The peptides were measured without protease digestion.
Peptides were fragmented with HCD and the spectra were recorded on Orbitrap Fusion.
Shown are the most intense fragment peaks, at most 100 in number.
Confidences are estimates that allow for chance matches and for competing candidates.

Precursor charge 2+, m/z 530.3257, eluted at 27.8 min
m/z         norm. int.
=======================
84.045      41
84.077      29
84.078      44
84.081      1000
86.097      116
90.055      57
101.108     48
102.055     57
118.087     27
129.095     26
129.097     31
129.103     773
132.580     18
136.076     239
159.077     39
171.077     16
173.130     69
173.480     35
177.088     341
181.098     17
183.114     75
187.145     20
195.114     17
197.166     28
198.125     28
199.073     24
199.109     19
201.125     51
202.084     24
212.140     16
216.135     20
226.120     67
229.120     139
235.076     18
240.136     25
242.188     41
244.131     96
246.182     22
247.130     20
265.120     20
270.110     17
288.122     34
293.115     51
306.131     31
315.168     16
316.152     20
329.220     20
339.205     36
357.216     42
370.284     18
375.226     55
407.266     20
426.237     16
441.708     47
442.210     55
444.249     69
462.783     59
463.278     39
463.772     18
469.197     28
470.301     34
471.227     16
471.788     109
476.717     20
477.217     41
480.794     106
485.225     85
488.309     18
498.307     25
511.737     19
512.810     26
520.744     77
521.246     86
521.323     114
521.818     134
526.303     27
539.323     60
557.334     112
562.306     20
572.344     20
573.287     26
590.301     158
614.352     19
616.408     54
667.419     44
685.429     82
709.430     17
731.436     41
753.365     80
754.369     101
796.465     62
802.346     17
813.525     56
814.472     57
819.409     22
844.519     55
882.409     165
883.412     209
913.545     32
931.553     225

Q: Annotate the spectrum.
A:
118.09	y1
247.13	y2
375.23	y3
488.31	y4
616.41	y5
731.44	y6
844.52	y7
931.55	y8
216.14	b2
329.22	b3
444.25	b4
572.34	b5
685.43	b6
813.53	b7
407.27	b7^2+
471.79	b8^2+
229.12	y2-H2O
357.22	y3-H2O
470.30	y4-H2O
913.55	y8-H2O
198.13	b2-H2O
199.11	b2-NH3
426.24	b4-H2O
667.42	b6-H2O
462.78	b8-H2O^2+
463.28	b8-NH3^2+
101.11	a1
521.32	precursor-H2O^2+
521.82	precursor-NH3^2+
316.15	SLD internal
370.28	KLK internal
84.05	imm E-H2O
84.08	imm K-NH3
86.10	imm L/I
102.06	imm E

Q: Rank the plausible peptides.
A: KSLDKLKEV
Assignment confidence: 0.99
Likely co-fragmented peptide: KM[+15.9949]SNIYESA/2 at m/z 529.75, with y1 90.06, y2 177.09, y3 306.13, y4 469.20, b4 477.22, b5 590.30, b6 753.37, b7 882.41